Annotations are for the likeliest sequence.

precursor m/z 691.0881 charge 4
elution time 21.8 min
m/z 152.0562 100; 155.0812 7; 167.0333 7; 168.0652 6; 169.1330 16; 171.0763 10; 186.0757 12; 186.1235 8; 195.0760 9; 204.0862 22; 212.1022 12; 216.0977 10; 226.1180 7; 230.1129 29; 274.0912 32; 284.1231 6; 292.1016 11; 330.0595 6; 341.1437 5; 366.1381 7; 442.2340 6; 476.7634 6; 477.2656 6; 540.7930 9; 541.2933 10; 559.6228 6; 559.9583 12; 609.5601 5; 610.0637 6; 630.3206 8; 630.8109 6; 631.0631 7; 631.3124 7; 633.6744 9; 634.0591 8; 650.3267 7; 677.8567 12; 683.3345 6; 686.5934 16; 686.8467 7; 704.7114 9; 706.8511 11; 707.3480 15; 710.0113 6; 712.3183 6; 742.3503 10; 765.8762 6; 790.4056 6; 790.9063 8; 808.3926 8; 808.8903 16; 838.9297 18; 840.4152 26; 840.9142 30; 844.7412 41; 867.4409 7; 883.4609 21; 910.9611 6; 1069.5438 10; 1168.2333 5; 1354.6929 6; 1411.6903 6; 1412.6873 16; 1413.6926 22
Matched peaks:
* 1354.6929 = y14
* 677.8567 = y14²⁺
* 790.4056 = y16²⁺ +PQ
* 838.9297 = y17²⁺ +P
* 559.6228 = y17³⁺
* 867.4409 = y18²⁺ +G
* 910.9611 = y19²⁺ +S
* 844.7412 = y26³⁺
* 230.1129 = b2 +TQ
* 683.3345 = b7
* 212.1022 = b2-H2O
* 284.1231 = int PGE
* 341.1437 = int PGEG
* 790.9063 = y16²⁺ isotope
ID: TQPGEGLEESGPPQPGGKEDAPAAEGKK (very likely, 90%)
Modifications: none
Theoretical neutral mass: 2760.3202 Da
Precursor error: +1.1 ppm
Backbone bonds with an ion: 7 of 27
Order taken from the database: T1-Q2, P3-L7, P13-Q14, P15-K28

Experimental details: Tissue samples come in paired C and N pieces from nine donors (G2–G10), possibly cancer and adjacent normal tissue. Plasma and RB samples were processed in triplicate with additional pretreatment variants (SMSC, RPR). Protease for the digest: trypsin. Method used for fragmentation: HCD.